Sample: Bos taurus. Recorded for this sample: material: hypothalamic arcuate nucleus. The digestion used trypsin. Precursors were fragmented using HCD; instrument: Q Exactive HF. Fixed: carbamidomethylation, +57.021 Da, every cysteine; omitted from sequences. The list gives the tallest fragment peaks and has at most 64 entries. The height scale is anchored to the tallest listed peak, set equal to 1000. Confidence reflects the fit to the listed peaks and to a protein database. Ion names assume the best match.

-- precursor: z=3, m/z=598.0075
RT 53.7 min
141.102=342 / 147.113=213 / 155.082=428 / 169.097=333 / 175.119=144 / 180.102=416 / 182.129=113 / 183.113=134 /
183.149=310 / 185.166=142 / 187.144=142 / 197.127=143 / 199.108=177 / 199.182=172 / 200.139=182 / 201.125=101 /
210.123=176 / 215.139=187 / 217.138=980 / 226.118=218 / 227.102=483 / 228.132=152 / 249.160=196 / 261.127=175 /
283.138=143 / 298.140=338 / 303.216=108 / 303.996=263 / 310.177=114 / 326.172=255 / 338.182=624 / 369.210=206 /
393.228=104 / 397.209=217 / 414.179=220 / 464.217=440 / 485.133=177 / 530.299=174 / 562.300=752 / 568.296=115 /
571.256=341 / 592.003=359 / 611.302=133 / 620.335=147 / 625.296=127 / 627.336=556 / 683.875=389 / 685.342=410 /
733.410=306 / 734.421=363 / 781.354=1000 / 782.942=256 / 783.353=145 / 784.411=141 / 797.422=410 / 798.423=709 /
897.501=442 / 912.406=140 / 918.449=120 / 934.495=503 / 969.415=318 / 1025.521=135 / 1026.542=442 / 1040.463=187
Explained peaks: 147.113 = y1 | 200.139 = a2 | 210.123 = b2-H2O | 228.132 = b2 | 303.216 = y2 | 310.177 = b3-NH3 | 568.296 = y9-NH3++ | 592.003 = prec-H2O+++ | 627.336 = y10++ | 683.875 = y11++ | 733.410 = y12++ | 782.942 = y13++ | 797.422 = y6
Suggested sequence: QVVVITQNIDELHRK
Assignment confidence: firm, 99%
Alternatives: none close
Modified residues: none
Formula: C78H134N24O24
Intensity explained: 18%
Cleavages seen: 7 of 14
Protein match: NAD-dependent protein deacylase sirtuin-5, mitochondrial (SIRT5, Q3ZBQ0)
Location: 134-148
Protein's organism: Bos taurus
Residues whose order the peaks leave open: Q1-V2, T6-I9, D10-H13